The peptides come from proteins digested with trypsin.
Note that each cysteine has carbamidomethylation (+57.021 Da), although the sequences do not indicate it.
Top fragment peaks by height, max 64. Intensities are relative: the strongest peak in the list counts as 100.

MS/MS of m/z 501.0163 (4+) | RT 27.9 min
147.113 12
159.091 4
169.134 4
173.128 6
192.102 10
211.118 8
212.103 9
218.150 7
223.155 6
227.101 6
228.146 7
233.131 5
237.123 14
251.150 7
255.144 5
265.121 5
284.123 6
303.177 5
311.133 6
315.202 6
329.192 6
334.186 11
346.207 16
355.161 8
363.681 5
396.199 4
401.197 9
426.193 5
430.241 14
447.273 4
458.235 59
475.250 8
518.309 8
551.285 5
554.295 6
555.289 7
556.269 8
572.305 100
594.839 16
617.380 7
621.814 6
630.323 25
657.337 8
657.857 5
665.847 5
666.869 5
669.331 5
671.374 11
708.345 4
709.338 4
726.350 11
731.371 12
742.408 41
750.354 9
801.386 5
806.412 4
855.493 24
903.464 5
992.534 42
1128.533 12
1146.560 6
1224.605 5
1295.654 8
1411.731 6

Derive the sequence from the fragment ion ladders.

Neutral mass 2000.036 Da (precursor m/z 501.0163, 4+).

y ions read from the C-terminal end; the starting point is water plus a proton (19.018):
y1 147.113: +128.095 = K
y2 218.150: +71.037 = A
y? 346.207: +128.057 = a gap that could be Q, or A + G
y? 475.250: +129.043 = E
y? 572.305: +97.055 = P
y? 671.374: +99.069 = V
y? 742.408: +71.034 = A
y? 855.493: +113.085 = L/I
Remainder from the last y ion to MH+: 1145.55 = residues left unassigned

Stepping through the b ions from the N-terminus, beginning from a proton (1.007):
b2 228.146: +227.139 = a gap that could be A + R, or L/I + N, or Q + V
b3 329.192: +101.046 = T
b4 458.235: +129.043 = E
b5 555.289: +97.054 = P
b6 669.331: +114.042 = N
b7 726.350: +57.019 = G
b? 1146.560: +420.210 = residues left unassigned

From these steps alone: [227.139 Da]TEPNG[420.210 Da]LAVPE[128.057 Da]AK. L stands for leucine or isoleucine, which have the same mass.

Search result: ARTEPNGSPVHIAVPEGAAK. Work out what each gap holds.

227.139 Da is AR, whose residues add up to 227.138.
420.210 Da is SPVH, whose residues add up to 420.212.
128.057 Da is GA, whose residues add up to 128.059.
Its calculated mass is 2000.044 Da, and the precursor gives 2000.036.

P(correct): 0.99
Fragment ions: 147.113 y_1 +K; 218.150 y_2 +A; 346.207 y_4 +GA; 475.250 y_5 +E; 572.305 y_6 +P; 671.374 y_7 +V; 742.408 y_8 +A; 855.493 y_9 +I; 594.839 y_12²⁺ +PVH; 666.869 y_14²⁺ +GS; 228.146 b_2 +AR; 329.192 b_3 +T; 458.235 b_4 +E; 555.289 b_5 +P; 669.331 b_6 +N; 726.350 b_7 +G; 363.681 b_7²⁺; 1146.560 b_11; 630.323 b_12²⁺ +I; 665.847 b_13²⁺ +A; 554.295 y_6-H2O; 657.857 y_14-H2O²⁺; 211.118 b_2-NH3; 708.345 b_7-H2O; 355.161 b_7-NH3²⁺; 621.814 b_12-NH3²⁺; 657.337 b_13-NH3²⁺; 1411.731 b_14-H2O; 430.241 a_4; 212.103 int PN; 223.155 int HI-CO; 227.101 int EP; 251.150 int HI; 284.123 int PEG; 334.186 int PVH; 447.273 int PVHI; 518.309 int PVHIA; 617.380 int PVHIAV